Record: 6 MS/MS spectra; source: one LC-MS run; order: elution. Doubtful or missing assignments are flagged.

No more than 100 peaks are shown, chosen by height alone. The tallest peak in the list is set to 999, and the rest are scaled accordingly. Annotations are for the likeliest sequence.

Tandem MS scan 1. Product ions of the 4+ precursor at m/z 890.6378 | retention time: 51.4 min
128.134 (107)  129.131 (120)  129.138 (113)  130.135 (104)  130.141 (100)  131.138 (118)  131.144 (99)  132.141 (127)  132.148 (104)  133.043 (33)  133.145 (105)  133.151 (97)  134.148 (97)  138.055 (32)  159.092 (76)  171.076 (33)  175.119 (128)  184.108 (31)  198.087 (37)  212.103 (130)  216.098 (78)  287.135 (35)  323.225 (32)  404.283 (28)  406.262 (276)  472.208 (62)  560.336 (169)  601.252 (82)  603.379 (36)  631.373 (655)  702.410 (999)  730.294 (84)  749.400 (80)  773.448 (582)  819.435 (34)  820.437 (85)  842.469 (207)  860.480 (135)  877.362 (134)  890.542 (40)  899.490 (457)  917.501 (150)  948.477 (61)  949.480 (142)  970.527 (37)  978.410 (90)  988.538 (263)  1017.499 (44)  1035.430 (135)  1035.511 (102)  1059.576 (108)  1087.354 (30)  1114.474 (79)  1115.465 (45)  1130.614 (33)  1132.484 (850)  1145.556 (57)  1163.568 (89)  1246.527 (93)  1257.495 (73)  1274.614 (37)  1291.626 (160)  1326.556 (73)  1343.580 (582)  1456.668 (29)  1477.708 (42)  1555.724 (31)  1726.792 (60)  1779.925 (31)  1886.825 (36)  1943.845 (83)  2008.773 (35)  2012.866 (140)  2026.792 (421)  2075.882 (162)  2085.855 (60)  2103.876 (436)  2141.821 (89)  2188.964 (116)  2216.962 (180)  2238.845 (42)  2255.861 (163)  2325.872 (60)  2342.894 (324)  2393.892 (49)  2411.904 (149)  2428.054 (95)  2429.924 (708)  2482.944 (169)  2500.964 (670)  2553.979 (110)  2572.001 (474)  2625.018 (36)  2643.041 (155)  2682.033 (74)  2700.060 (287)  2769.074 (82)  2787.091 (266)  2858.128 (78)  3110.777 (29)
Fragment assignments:
175.119	y(1)
472.208	y(3)
601.252	y(4)
730.294	y(5)
877.362	y(6)
978.410	y(7)
1035.430	y(8)
1132.484	y(9)
1246.527	y(10)
1343.580	y(11)
1456.668	y(12)
2141.821	y(18)
2255.861	y(19)
2342.894	y(20)
2429.924	y(21)
2500.964	y(22)
2572.001	y(23)
2643.041	y(24)
2700.060	y(25)
2787.091	y(26)
2858.128	y(27)
406.262	b(1)
560.336	b(3)
631.373	b(4)
702.410	b(5)
773.448	b(6)
860.480	b(7)
917.501	b(8)
988.538	b(9)
1059.576	b(10)
1130.614	b(11)
1555.724	b(15)
1726.792	b(17)
1886.825	b(18)
1943.845	b(19)
2103.876	b(20)
2216.962	b(21)
2428.054	b(23)
1114.474	y(9)-H2O
1326.556	y(11)-NH3
2238.845	y(19)-NH3
2325.872	y(20)-NH3
2411.904	y(21)-H2O
2482.944	y(22)-H2O
2553.979	y(23)-H2O
2625.018	y(24)-H2O
2682.033	y(25)-H2O
2769.074	y(26)-H2O
842.469	b(7)-H2O
899.490	b(8)-H2O
970.527	b(9)-H2O
2085.855	b(20)-H2O
603.379	a(4)
2075.882	a(20)
2188.964	a(21)
184.108	PN-CO internal
198.087	ASG-H2O internal
212.103	PN internal
216.098	ASG internal
287.135	AASG internal
133.043	immonium C(cam)
128.134	reporter
129.131	reporter
129.138	reporter
130.135	reporter
130.141	reporter
131.138	reporter
131.144	reporter
132.141	reporter
132.148	reporter
133.145	reporter
133.151	reporter
134.148	reporter
Sequence: (+304.21)-TPGAAASGAAASSNDGNC(+57.02)GC(+57.02)LPNPGTFEEC(+57.02)HR + a sodium ion in place of a proton (+21.982 Da) (site open)
Posterior probability: 90%
Protein's organism: Rattus norvegicus

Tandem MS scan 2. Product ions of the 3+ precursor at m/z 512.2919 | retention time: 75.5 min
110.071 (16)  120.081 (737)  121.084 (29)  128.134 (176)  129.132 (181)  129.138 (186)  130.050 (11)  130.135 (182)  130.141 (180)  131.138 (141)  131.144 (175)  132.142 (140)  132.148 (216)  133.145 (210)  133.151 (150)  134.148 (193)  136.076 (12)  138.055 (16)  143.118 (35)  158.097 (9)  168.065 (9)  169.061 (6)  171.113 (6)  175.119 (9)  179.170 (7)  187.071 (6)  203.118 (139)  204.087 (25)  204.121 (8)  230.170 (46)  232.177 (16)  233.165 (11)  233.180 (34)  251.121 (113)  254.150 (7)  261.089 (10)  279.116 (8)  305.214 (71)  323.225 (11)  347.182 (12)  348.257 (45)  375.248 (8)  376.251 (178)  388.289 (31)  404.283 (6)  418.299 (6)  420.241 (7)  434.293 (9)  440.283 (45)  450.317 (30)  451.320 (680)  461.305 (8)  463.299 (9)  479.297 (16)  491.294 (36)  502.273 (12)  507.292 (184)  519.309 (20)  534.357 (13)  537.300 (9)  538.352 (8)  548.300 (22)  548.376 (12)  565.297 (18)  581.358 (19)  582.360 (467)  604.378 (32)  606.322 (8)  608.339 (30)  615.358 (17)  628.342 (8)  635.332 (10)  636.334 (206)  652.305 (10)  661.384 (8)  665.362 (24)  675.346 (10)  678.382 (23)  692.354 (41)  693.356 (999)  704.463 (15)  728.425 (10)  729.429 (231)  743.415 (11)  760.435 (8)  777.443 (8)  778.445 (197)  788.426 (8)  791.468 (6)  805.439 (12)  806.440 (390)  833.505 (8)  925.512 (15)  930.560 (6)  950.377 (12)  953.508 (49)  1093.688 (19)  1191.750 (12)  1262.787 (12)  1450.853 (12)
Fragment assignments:
451.320	y(1)
582.360	y(2)
729.429	y(3)
376.251	b(1)
507.292	b(2)
636.334	b(3)
693.356	b(4)
806.440	b(5)
953.508	b(6)
434.293	y(1)-NH3
675.346	b(4)-H2O
788.426	b(5)-H2O
348.257	a(1)
479.297	a(2)
608.339	a(3)
665.362	a(4)
778.445	a(5)
925.512	a(6)
143.118	GI-CO internal
169.061	EG-H2O internal
171.113	GI internal
187.071	EG internal
251.121	FM-CO internal
261.089	ME internal
279.116	FM internal
120.081	immonium F
305.214	cleaved tag
128.134	reporter
129.132	reporter
129.138	reporter
130.135	reporter
130.141	reporter
131.138	reporter
131.144	reporter
132.142	reporter
132.148	reporter
133.145	reporter
133.151	reporter
134.148	reporter
121.084	immonium F M+1
Sequence: (+304.21)-AMEGIFMK(+304.21)
Posterior probability: 90%
Share of listed intensity explained: 87%; Bond coverage: 7 of 7

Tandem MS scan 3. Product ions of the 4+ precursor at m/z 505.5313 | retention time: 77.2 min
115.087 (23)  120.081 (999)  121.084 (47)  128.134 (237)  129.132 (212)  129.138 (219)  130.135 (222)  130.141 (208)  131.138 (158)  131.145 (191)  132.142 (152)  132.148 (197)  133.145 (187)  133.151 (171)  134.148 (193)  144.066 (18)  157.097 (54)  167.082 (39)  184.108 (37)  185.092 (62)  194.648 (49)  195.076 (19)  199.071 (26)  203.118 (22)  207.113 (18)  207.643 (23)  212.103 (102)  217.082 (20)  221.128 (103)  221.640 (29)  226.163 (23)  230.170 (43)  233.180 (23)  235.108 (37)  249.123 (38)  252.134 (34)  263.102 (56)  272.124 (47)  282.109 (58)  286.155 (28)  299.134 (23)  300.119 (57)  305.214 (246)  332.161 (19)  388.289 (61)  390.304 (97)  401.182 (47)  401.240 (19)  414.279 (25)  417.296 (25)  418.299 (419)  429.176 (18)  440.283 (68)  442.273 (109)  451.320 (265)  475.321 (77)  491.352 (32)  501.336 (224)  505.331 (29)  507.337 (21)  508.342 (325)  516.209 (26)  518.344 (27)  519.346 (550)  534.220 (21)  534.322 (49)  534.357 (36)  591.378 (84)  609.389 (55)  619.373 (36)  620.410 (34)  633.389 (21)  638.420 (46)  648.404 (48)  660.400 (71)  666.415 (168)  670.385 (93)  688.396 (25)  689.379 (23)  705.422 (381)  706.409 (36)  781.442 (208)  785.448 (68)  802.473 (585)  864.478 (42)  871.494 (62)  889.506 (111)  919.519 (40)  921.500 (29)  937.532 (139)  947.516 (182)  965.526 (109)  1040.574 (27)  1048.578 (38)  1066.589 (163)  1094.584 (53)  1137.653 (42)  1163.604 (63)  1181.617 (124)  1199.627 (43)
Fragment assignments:
451.320	y(1)
226.163	y(1)++
508.342	y(2)
591.378	y(3)
705.422	y(4)
802.473	y(5)
889.506	y(6)
418.299	b(1)
519.346	b(2)
666.415	b(3)
781.442	b(4)
688.396	y(4)-NH3
785.448	y(5)-NH3
871.494	y(6)-H2O
501.336	b(2)-H2O
648.404	b(3)-H2O
864.478	b(5)-H2O
965.526	b(6)-H2O
1199.627	b(8)-H2O
390.304	a(1)
491.352	a(2)
638.420	a(3)
157.097	SP-CO internal
167.082	SP-H2O internal
184.108	PN-CO internal
185.092	SP internal
199.071	DT-H2O internal
207.113	FS-CO internal
212.103	PN internal
217.082	DT internal
221.128	TF-CO internal
235.108	FS internal
249.123	TF internal
263.102	FD internal
299.134	SPN internal
332.161	FSP internal
120.081	immonium F
305.214	cleaved tag
128.134	reporter
129.132	reporter
129.138	reporter
130.135	reporter
130.141	reporter
131.138	reporter
131.145	reporter
132.142	reporter
132.148	reporter
133.145	reporter
133.151	reporter
134.148	reporter
121.084	immonium F M+1
Sequence: (+304.21)-LTFDTTFSPNT(-18.01)GK(+304.21)
Posterior probability: 55%
Next best: (+304.21)-LTFDT(-18.01)TFSPNTGK(+304.21) - 15%; (+304.21)-LTFDTT(-18.01)FSPNTGK(+304.21) - 10%
The doubt is over which residue is modified.

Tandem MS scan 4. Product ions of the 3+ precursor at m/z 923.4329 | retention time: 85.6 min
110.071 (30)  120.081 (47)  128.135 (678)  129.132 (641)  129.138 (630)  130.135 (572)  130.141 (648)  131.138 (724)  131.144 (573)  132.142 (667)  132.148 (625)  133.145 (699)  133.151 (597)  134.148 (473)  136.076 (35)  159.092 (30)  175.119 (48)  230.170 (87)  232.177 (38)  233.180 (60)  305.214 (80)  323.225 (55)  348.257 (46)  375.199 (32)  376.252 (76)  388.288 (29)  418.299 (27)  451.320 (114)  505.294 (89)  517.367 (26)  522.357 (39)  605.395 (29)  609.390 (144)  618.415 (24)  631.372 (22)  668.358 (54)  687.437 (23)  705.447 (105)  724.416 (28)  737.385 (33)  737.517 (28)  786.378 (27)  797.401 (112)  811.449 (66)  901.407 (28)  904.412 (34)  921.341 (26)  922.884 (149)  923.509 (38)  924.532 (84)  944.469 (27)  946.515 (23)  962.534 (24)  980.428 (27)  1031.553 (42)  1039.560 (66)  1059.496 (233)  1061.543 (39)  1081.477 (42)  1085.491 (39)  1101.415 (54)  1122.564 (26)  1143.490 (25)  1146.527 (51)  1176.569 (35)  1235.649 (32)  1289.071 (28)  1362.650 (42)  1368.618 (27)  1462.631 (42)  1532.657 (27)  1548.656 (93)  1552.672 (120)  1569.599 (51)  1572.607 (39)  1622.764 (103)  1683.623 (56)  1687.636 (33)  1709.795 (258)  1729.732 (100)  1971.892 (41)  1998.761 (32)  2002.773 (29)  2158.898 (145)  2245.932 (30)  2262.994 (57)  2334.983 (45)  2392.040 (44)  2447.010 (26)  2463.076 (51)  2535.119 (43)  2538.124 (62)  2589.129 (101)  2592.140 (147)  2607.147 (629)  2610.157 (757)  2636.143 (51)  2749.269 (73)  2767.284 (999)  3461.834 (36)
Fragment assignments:
451.320	y(1)
522.357	y(2)
609.390	y(3)
724.416	y(4)
811.449	y(5)
1039.560	y(7)
1176.569	y(8)
1362.650	y(9)
1622.764	y(11)
1709.795	y(12)
1971.892	y(14)
376.252	b(1)
505.294	b(2)
668.358	b(3)
797.401	b(4)
944.469	b(5)
1059.496	b(6)
1146.527	b(7)
1729.732	b(11)
348.257	a(1)
120.081	immonium F
136.076	immonium Y
159.092	immonium W
305.214	cleaved tag
128.135	reporter
129.132	reporter
129.138	reporter
130.135	reporter
130.141	reporter
131.138	reporter
131.144	reporter
132.142	reporter
132.148	reporter
133.145	reporter
133.151	reporter
134.148	reporter
Sequence: (+304.21)-AEYEFDSPYWDDISDSAK(+304.21) with a sodium ion in place of a proton (+21.982 Da) (unlocalised)
Posterior probability: 90%

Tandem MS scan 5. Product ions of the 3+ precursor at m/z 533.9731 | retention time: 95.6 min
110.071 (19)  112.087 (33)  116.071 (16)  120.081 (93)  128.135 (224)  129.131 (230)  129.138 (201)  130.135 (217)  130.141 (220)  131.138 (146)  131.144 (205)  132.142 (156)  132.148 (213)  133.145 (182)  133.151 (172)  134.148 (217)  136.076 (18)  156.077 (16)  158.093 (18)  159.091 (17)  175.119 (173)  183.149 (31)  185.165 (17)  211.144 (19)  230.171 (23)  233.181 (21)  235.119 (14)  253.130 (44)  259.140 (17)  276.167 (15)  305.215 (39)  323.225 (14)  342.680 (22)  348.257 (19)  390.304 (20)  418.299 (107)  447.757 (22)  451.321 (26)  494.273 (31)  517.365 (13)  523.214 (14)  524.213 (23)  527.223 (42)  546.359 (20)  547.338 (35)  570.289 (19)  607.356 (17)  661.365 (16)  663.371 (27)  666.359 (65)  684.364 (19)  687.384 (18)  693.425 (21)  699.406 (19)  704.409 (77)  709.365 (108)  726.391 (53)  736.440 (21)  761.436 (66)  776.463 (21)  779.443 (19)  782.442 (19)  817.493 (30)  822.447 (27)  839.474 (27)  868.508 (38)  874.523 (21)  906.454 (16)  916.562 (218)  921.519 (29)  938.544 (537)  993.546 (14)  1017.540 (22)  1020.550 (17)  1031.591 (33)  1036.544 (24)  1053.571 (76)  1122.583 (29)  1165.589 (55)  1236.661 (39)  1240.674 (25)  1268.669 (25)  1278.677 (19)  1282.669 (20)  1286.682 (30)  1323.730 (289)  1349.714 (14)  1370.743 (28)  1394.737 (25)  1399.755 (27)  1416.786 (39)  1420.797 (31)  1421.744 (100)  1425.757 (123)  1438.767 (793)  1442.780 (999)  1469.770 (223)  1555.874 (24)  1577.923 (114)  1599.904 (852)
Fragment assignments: -
Sequence: none found

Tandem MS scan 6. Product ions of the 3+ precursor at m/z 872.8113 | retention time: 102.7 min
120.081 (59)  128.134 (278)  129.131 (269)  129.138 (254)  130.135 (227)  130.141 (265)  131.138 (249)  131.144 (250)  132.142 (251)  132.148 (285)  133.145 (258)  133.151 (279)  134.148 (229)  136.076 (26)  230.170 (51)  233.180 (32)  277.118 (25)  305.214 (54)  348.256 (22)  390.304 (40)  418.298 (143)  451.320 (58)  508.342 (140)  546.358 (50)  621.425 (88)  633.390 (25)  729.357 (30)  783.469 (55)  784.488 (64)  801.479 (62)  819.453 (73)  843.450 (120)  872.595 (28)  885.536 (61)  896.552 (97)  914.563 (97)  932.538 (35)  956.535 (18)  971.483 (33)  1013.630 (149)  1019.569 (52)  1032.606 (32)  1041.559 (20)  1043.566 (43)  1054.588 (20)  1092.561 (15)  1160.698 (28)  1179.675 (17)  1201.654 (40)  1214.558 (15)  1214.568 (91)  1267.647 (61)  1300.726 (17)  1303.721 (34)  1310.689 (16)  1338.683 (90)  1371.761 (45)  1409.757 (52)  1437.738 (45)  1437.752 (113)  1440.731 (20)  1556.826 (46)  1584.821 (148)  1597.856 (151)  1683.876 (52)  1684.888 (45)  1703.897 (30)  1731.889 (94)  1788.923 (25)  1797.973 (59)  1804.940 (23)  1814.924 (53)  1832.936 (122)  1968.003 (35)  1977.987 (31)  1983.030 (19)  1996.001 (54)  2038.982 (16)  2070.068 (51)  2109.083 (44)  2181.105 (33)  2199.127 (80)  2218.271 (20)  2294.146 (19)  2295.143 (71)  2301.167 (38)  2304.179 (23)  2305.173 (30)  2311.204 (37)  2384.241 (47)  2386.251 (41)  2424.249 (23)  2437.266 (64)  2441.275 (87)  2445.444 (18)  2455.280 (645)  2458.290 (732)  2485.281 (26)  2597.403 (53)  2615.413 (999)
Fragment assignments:
451.320	y(1)
508.342	y(2)
621.425	y(3)
784.488	y(4)
885.536	y(5)
1032.606	y(6)
1179.675	y(7)
1597.856	y(11)
1797.973	y(13)
2199.127	y(17)
418.298	b(1)
546.358	b(2)
633.390	b(3)
819.453	b(5)
932.538	b(6)
1019.569	b(7)
1267.647	b(9)
1338.683	b(10)
1437.752	b(11)
1584.821	b(12)
1731.889	b(13)
1832.936	b(14)
1996.001	b(15)
2109.083	b(16)
2181.105	y(17)-H2O
1814.924	b(14)-H2O
1977.987	b(15)-H2O
390.304	a(1)
1310.689	a(10)
1409.757	a(11)
1556.826	a(12)
1703.897	a(13)
1804.940	a(14)
1968.003	a(15)
120.081	immonium F
136.076	immonium Y
305.214	cleaved tag
128.134	reporter
129.131	reporter
129.138	reporter
130.135	reporter
130.141	reporter
131.138	reporter
131.144	reporter
132.142	reporter
132.148	reporter
133.145	reporter
133.151	reporter
134.148	reporter
Sequence: (+304.21)-LQSGELSPEAVFFTYLGK(+304.21) + a sodium ion in place of a proton (+21.982 Da) (site open)
Posterior probability: 90%
Protein's organism: Rattus norvegicus

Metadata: Species sampled: Rattus norvegicus. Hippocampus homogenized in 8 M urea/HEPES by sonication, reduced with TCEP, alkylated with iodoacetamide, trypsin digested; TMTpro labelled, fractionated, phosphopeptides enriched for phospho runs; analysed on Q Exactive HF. Sample conditions: material: hippocampus; time: aged (70 weeks old at start); tmt mix: ethanol gavage and water gavage rats; fraction: 13. Digestion was done with trypsin. Spectrometer: Q Exactive HF.